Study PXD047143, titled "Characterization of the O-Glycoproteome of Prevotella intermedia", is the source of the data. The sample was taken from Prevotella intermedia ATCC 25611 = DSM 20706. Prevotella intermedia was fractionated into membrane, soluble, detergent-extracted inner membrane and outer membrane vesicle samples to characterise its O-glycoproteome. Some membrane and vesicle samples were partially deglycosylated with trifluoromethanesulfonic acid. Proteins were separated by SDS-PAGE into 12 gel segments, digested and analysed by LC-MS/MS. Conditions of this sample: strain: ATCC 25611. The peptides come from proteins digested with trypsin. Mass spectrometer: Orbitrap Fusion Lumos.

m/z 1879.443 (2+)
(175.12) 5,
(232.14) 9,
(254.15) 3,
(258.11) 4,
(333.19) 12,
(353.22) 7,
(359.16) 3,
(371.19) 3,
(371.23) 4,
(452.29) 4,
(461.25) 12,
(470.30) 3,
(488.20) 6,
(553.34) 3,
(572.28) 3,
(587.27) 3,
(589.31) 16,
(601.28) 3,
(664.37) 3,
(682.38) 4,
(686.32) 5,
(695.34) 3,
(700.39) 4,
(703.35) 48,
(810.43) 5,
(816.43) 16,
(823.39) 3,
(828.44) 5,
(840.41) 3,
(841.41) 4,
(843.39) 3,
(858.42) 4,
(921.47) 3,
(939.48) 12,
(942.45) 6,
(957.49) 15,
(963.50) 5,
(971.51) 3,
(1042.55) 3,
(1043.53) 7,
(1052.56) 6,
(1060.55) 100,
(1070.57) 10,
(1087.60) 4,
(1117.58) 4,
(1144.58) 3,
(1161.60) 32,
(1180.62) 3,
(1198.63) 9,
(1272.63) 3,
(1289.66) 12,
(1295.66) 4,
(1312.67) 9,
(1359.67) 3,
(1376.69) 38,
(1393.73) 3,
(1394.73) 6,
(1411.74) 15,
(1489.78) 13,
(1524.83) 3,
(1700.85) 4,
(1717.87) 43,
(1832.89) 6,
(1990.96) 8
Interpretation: VGLTVTEQELQNVLNEGTDPMLSQTPFINQQTGR
ID confidence: very strong
Alternative assignments: none close
Calculated mass: 3756.8629 Da
Matched intensity: 91%
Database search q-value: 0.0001
Measured neutral mass: 3756.871 Da
Identified fragments:
m/z 1060.55: y9
m/z 703.35: y6
m/z 1717.87: y15
m/z 1376.69: y12
m/z 1161.60: y10
m/z 589.31: y5
m/z 816.43: y7
m/z 957.49: b9
m/z 1411.74: b13
m/z 1489.78: y13
m/z 1289.66: y11
m/z 333.19: y3
m/z 939.48: b9-H2O
m/z 461.25: y4
m/z 1070.57: b10
m/z 232.14: y2
m/z 1312.67: b12
m/z 1198.63: b11
m/z 1990.96: y18
m/z 353.22: b4-H2O
m/z 1043.53: y9-NH3
m/z 1832.89: y16
m/z 488.20: int(TEQE)
m/z 1394.73: b13-NH3
m/z 1052.56: b10-H2O
m/z 810.43: b8-H2O
m/z 963.50: y8
m/z 828.44: b8
m/z 686.32: y6-NH3
m/z 175.12: y1
m/z 682.38: b7-H2O
m/z 452.29: b5-H2O
m/z 371.23: b4
m/z 1700.85: y15-NH3
m/z 1295.66: b12-NH3
m/z 700.39: b7
m/z 258.11: int(EQ)
m/z 359.16: int(TEQ)
m/z 1180.62: b11-H2O
m/z 1272.63: y11-NH3
m/z 1393.73: b13-H2O
m/z 1359.67: y12-NH3
m/z 371.19: int(QEL)
m/z 1144.58: y10-NH3
m/z 470.30: b5
m/z 1524.83: b14
m/z 572.28: y5-NH3
m/z 553.34: b6-H2O